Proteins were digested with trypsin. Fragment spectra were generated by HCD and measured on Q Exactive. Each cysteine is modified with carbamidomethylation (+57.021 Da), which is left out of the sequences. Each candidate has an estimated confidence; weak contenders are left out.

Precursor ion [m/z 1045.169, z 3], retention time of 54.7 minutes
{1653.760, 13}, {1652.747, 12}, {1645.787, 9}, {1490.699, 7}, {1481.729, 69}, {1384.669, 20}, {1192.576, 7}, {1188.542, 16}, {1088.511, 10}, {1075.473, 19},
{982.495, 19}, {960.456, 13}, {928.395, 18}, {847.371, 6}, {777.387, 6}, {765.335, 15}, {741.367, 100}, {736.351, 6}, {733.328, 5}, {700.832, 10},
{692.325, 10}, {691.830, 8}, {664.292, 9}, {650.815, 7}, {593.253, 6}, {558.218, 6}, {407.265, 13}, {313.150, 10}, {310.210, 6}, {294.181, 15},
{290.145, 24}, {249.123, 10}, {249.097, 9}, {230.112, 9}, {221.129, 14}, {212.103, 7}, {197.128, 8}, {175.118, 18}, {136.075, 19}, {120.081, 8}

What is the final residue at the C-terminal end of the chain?
Residue: arginine (R).

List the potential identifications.
* TFSPYHNIQTQTAYPPVLFYTATSDDR, 99%

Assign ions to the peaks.
175.118 [y1] | 290.145 [y2] | 593.253 [y5] | 664.292 [y6] | 765.335 [y7] | 928.395 [y8] | 1075.473 [y9] | 1188.542 [y10] | 1384.669 [y12] | 1481.729 [y13] | 741.367 [y13(2+)] | 249.123 [b2] | 733.328 [b6] | 847.371 [b7] | 960.456 [b8] | 1088.511 [b9] | 1652.747 [b14] | 1192.576 [y21-NH3(2+)] | 700.832 [b12-H2O(2+)] | 736.351 [b13-H2O(2+)] | 221.129 [a2] | 197.128 [int(PV)] | 212.103 [int(QT-H2O)] | 230.112 [int(QT)] | 294.181 [int(PPV)] | 310.210 [int(PVL)] | 407.265 [int(PPVL)] | 120.081 [imm. F] | 136.075 [imm. Y] | 1653.760 [b14+i]